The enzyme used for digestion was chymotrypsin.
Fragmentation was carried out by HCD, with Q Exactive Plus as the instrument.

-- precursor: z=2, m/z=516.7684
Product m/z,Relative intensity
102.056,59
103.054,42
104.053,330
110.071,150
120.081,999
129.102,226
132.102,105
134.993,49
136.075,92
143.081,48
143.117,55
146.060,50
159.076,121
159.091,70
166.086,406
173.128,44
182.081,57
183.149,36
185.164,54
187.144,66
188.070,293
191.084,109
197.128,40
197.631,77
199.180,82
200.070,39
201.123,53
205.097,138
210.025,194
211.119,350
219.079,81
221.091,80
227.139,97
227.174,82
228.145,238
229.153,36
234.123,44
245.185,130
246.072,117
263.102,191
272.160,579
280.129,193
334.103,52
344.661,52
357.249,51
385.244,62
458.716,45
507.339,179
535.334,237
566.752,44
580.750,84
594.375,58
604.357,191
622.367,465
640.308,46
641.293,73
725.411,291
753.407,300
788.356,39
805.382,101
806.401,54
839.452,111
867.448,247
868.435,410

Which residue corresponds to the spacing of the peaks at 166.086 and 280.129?
Difference 114.043, in line with asparagine (N) (residue mass 114.043).

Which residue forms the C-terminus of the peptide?
F, phenylalanine.

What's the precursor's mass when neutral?
M = (m/z − 1.00728) × 2 = 1031.522 Da.

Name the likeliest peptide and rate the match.
1) ARPPISMNF (confidence 99%)

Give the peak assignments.
166.09 y1, 280.13 y2, 805.38 y7, 228.15 b2, 535.33 b5, 622.37 b6, 753.41 b7, 867.45 b8, 263.10 y2-NH3, 788.36 y7-NH3, 211.12 b2-NH3, 604.36 b6-H2O, 507.34 a5, 594.38 a6, 725.41 a7, 839.45 a8, 173.13 IS-CO internal, 191.08 SM-CO internal, 201.12 IS internal, 219.08 SM internal, 640.31 PPISMN internal, 104.05 imm(M), 120.08 imm(F)

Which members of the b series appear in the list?
b2, b5, b6, b7 and b8.

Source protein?
AP-2 complex subunit mu (AP2M1, Q96CW1), residues 382 to 390.

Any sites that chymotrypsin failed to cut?
No missed cleavages.